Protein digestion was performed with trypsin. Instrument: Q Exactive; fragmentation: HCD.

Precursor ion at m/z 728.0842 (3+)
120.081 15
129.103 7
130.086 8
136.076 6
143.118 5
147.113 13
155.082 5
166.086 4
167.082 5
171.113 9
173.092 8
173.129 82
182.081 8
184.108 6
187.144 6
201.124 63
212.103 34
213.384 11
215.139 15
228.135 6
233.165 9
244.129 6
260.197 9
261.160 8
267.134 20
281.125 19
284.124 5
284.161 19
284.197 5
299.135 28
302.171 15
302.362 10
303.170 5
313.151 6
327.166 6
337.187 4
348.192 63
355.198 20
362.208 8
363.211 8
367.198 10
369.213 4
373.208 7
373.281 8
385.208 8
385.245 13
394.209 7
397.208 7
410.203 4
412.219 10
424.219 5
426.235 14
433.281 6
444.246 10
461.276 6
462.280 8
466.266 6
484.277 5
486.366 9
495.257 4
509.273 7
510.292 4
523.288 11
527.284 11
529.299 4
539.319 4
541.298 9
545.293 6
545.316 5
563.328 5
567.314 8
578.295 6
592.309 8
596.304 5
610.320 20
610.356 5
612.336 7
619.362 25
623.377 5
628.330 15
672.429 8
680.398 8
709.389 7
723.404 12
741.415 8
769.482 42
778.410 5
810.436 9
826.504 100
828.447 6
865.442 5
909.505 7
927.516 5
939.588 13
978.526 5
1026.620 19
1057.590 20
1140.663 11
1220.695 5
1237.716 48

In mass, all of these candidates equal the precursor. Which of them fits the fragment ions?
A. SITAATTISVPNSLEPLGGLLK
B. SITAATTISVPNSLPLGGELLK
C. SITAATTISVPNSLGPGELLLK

(C)

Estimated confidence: almost certain, 99%
Assigned peaks: 129.10 y1-H2O | 130.09 y1-NH3 | 143.12 internal LG-CO | 147.11 y1 | 155.08 internal GP | 171.11 internal LG | 173.09 internal TA | 173.13 a2 | 184.11 internal PN-CO | 187.14 y3^2+ | 201.12 b2 | 212.10 internal PN | 215.14 internal IT | 244.13 internal TAA | 260.20 y2 | 281.13 internal PNS-H2O | 284.12 internal PGE | 284.16 b3-H2O | 299.14 internal PNS | 302.17 b3 | 355.20 b4-H2O | 373.21 b4 | 373.28 y3 | 385.25 y7^2+ | 397.21 internal PGEL | 412.22 internal PNSL | 426.24 b5-H2O | 444.25 b5 | 486.37 y4 | 510.29 internal PGELL | 527.28 b6-H2O | 545.29 b6 | 610.36 y12-H2O^2+ | 619.36 y12^2+ | 623.38 internal PGELLL | 628.33 b7-H2O | 672.43 y6 | 741.42 b8-H2O | 769.48 y7 | 826.50 y8 | 828.45 b9-H2O | 927.52 b10-H2O | 939.59 y9 | 1026.62 y10 | 1140.66 y11 | 1220.70 y12-NH3 | 1237.72 y12